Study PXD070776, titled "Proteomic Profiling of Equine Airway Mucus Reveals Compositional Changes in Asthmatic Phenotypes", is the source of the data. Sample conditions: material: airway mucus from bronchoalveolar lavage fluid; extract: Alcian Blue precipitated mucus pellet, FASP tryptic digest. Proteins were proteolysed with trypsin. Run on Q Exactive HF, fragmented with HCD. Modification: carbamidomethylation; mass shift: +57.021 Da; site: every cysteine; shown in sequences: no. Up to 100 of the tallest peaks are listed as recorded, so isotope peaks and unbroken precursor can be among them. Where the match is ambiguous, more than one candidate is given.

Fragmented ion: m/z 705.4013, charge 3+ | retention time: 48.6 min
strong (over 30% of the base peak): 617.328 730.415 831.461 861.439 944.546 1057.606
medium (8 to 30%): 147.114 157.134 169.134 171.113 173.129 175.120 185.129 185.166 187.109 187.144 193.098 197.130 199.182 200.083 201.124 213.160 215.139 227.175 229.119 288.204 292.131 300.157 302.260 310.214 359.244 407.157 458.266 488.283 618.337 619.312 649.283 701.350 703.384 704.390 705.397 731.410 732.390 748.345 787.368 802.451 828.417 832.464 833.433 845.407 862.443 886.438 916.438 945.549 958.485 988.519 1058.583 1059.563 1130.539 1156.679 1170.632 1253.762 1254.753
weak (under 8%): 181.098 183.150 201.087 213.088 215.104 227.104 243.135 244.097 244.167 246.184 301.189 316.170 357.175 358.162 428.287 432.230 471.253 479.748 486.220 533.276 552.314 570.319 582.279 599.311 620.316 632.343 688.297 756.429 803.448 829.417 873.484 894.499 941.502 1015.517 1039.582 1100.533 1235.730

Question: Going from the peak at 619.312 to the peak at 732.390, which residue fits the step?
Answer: Difference 113.078, in line with leucine or isoleucine (L/I) (residue mass 113.084).

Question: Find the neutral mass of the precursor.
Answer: 2113.182 Da [(m/z − 1.00728) × 3].

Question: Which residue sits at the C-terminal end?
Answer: R, arginine.

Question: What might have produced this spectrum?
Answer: IVYQDLEPVILTIEEAIR, 99%

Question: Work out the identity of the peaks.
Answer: 157.134 (int. AI-28), 169.134 (int. PV-28), 175.120 (y_1), 185.129 (int. AI), 185.166 (a_2), 187.144 (int. LT-28), 197.130 (int. PV), 199.182 (int. IL-28), 201.087 (int. EA), 201.124 (int. DL-28), 213.160 (b_2), 215.139 (int. LT), 227.104 (int. EP), 227.175 (int. IL), 229.119 (int. DL), 243.135 (int. LE), 288.204 (y_2), 292.131 (int. YQ), 300.157 (y_5-18(2+)), 310.214 (int. PVI), 358.162 (int. DLE), 359.244 (y_3), 407.157 (int. YQD), 471.253 (y_4-17), 486.220 (int. QDLE), 488.283 (y_4), 599.311 (y_5-18), 617.328 (y_5), 618.337 (y_5 M+1), 619.312 (b_5), 620.316 (b_5 M+1), 705.397 (parent(3+)), 730.415 (y_6), 732.390 (b_6), 831.461 (y_7), 832.464 (y_7 M+1), 861.439 (b_7), 862.443 (b_7 M+1), 944.546 (y_8), 945.549 (y_8 M+1), 958.485 (b_8), 1156.679 (y_10), 1170.632 (b_10), 1235.730 (y_11-18), 1253.762 (y_11)